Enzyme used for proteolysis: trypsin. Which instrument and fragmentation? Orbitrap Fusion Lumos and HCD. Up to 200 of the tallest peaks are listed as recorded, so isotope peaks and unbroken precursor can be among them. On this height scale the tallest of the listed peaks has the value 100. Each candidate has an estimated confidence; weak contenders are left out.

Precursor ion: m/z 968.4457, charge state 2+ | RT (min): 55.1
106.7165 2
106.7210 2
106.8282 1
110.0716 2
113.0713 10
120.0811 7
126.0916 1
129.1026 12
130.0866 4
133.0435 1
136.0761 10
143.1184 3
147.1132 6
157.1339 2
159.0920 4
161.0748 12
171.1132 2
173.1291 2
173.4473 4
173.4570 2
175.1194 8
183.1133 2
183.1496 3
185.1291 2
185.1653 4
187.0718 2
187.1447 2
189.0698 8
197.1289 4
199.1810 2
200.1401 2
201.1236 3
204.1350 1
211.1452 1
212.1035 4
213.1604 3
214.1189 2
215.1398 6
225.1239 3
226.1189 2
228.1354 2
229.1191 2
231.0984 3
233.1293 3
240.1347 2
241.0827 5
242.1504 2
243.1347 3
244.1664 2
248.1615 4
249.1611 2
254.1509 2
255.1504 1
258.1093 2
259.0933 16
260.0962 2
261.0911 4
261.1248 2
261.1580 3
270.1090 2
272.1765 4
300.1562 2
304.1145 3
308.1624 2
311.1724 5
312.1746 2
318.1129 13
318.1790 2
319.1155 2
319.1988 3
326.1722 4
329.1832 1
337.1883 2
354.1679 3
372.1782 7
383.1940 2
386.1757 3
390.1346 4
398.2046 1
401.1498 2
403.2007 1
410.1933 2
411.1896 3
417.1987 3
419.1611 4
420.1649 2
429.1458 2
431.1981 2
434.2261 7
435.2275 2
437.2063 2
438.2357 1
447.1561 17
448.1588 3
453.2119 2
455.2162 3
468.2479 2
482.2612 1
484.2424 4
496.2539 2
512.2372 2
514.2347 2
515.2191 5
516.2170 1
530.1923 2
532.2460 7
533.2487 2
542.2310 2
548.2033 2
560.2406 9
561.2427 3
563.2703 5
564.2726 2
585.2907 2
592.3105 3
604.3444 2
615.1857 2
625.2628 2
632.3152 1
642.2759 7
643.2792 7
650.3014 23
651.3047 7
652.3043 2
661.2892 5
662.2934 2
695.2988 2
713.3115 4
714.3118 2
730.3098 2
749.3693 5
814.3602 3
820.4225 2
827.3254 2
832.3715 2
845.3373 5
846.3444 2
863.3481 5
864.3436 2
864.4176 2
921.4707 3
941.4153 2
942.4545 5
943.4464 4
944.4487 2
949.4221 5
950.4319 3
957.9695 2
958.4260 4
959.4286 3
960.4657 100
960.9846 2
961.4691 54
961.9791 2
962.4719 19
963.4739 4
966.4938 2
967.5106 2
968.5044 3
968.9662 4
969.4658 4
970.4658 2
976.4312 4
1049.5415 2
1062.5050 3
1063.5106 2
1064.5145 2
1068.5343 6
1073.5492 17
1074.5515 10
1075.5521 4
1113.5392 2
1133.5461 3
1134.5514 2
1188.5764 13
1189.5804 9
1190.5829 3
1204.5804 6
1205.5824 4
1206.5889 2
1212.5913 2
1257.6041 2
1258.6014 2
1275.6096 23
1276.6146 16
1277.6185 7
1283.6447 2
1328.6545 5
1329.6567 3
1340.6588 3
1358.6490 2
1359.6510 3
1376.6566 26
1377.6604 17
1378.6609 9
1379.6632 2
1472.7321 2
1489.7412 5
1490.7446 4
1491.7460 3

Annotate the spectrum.
y1-H2O	129.1026
y1-NH3	130.0866
y1	147.1132
a2	161.0748
IP-CO internal	183.1496
DA internal	187.0718
LT-CO internal	187.1447
b2	189.0698
LT-H2O internal	197.1289
DI-CO internal	201.1236
IP internal	211.1452
PN internal	212.1035
NV internal	214.1189
LT internal	215.1398
EL-H2O internal	225.1239
DI internal	229.1191
EE-CO internal	231.0984
EE-H2O internal	241.0827
EL internal	243.1347
y2	248.1615
EE internal	259.0933
EE internal+i	260.0962
ME internal	261.0911
TSD internal	304.1145
PNV internal	311.1724
PNV internal+i	312.1746
b3	318.1129
b3+i	319.1155
y3	319.1988
DIP internal	326.1722
EEL-H2O internal	354.1679
EEL internal	372.1782
MEE internal	390.1346
PNVS internal	398.2046
y4-NH3	417.1987
a4	419.1611
a4+i	420.1649
b4-H2O	429.1458
y4	434.2261
y4+i	435.2275
b4	447.1561
b4+i	448.1588
a5	532.2460
a5+i	533.2487
b5-H2O	542.2310
b5	560.2406
b5+i	561.2427
y5	563.2703
y5+i	564.2726
PNVSED internal	642.2759
b6-H2O	643.2792
y6	650.3014
y6+i	651.3047
y6+2i	652.3043
b6	661.2892
b6+i	662.2934
b7-H2O	730.3098
y7	749.3693
b8-H2O	845.3373
b8-H2O+i	846.3444
b8	863.3481
b8+i	864.3436
y9-H2O	942.4545
y9-NH3	943.4464
y9-NH3+i	944.4487
b9-H2O	958.4260
b9-H2O+i	959.4286
y9	960.4657
y9+i	961.4691
y9+2i	962.4719
y9+3i	963.4739
b9	976.4312
y10	1073.5492
y10+i	1074.5515
y10+2i	1075.5521
y11	1188.5764
y11+i	1189.5804
y11+2i	1190.5829
y12-H2O	1257.6041
y12-H2O+i	1258.6014
y12	1275.6096
y12+i	1276.6146
y12+2i	1277.6185
y13-H2O	1358.6490
y13-H2O+i	1359.6510
y13	1376.6566
y13+i	1377.6604
y13+2i	1378.6609
y13+3i	1379.6632
y14	1489.7412
y14+i	1490.7446
y14+2i	1491.7460

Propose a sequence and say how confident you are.
GMEELTSDIPNVSEDATK 99%

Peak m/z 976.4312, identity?
The annotation at m/z 976.4312 is b9, which stands for the first 9 residues (GMEELTSDI), charge 1+.

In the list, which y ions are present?
y1, y2, y3, y4, y5, y6, y7, y9, y10, y11, y12, y13 and y14.

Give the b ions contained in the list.
b2, b3, b4, b5, b6, b8 and b9.

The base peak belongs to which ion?
m/z 960.4657 represents y9, namely the last 9 residues (PNVSEDATK), charge 1+.